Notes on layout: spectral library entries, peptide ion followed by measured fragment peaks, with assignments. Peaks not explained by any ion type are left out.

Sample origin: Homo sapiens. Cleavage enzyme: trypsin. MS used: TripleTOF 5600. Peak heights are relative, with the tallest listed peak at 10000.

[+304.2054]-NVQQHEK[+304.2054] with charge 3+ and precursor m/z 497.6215
(110.072 6333) <imm. H>, (239.112 656) <HE-28 internal>, (249.098 1092) <HE-18 internal>, (267.108 700) <HE internal>, (359.208 791) <y(3)^2>,
(391.260 525) <a(1)>, (419.255 10000) <b(1)>, (451.317 3147) <y(1)>, (490.333 1509) <a(2)>, (518.324 3423) <b(2)>,
(520.768 525) <b(6)^2>, (562.360 594) <y(2)-18>, (580.364 2754) <y(2)>, (646.382 2754) <b(3)>, (717.422 1246) <y(3)>,
(746.443 525) <a(4)>, (774.437 1902) <b(4)>, (1490.852 2367) <p>
Match confidence: very high, 99%

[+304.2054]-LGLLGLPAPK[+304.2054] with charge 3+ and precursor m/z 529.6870
(274.688 1671) <y(2)^2>, (418.296 5444) <b(1)>, (451.320 5967) <y(1)>, (475.322 6460) <b(2)>, (548.376 10000) <y(2)>,
(588.397 6685) <b(3)>, (619.407 1437) <y(3)>, (701.492 1539) <b(4)>, (716.461 4297) <y(4)>, (758.508 7993) <b(5)>
Match confidence: very high, 99%

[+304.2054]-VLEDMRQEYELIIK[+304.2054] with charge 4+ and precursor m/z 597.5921
(136.076 2982) <imm. Y>, (404.280 2389) <b(1)>, (451.318 10000) <y(1)>, (564.400 6225) <y(2)>, (588.825 1185) <b(7)^2>,
(653.351 1482) <b(8)^2>, (799.395 5041) <b(10)^2>, (892.476 593) <b(5)>, (1710.842 891) <b(11)>
Match confidence: very high, 99%